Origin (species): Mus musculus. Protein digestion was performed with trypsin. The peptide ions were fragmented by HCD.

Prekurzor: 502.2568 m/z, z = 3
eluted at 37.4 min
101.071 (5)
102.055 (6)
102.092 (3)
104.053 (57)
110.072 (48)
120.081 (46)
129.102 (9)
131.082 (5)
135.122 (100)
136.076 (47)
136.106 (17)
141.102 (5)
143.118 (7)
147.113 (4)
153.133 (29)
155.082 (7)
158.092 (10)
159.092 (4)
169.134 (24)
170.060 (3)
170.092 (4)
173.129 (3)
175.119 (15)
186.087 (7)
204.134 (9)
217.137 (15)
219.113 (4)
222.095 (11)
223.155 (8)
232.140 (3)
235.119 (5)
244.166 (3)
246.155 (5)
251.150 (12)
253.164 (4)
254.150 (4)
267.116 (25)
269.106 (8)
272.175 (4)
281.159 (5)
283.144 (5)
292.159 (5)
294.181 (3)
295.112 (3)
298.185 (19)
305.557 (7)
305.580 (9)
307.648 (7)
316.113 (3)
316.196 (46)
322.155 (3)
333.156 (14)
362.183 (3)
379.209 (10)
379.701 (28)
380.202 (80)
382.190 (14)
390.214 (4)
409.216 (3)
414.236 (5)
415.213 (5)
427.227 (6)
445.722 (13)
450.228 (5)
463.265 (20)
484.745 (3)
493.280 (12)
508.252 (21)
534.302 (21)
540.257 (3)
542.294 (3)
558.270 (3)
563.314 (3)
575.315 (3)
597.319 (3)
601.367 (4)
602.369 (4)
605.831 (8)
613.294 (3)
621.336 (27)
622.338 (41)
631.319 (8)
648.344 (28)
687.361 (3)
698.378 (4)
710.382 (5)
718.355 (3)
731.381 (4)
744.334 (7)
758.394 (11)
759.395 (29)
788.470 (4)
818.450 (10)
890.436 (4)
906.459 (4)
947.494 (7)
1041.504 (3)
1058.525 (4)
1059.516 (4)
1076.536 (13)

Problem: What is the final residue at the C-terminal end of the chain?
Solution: The residue is lysine (K).

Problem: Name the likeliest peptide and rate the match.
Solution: {"MYK[Label:13C(6)]EEGLNAFYK[Label:13C(6)]": 0.99}

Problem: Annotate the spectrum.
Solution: 102.055 imm(E), 104.053 imm(M), 120.081 imm(F), 135.122 y1-H2O, 136.076 imm(Y), 136.106 y1-NH3, 153.133 y1, 267.116 a2, 295.112 b2, 298.185 y2-H2O, 316.113 internal EEG, 316.196 y2, 333.156 internal NAF, 409.216 internal YK[Label:13C(6)]E-H2O, 427.227 internal YK[Label:13C(6)]E, 450.228 internal K[Label:13C(6)]EEG, 463.265 y3, 534.302 y4, 540.257 b4-H2O, 558.270 b4, 597.319 y10-NH3++, 605.831 y10++, 631.319 y5-NH3, 648.344 y5, 687.361 y11++, 744.334 b6, 818.450 y7, 947.494 y8, 1058.525 y9-H2O, 1059.516 y9-NH3, 1076.536 y9

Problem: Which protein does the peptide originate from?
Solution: Solute carrier family 25 member 3 (Slc25a3, Q8VEM8), residues 202 to 213.

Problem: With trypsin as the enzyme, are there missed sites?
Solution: No.

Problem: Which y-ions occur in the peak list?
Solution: y1, y2, y3, y4, y5, y7, y8, y9, y10 and y11.

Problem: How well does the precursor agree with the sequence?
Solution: The error is +1.0 ppm, given a calculated m/z of 502.2563.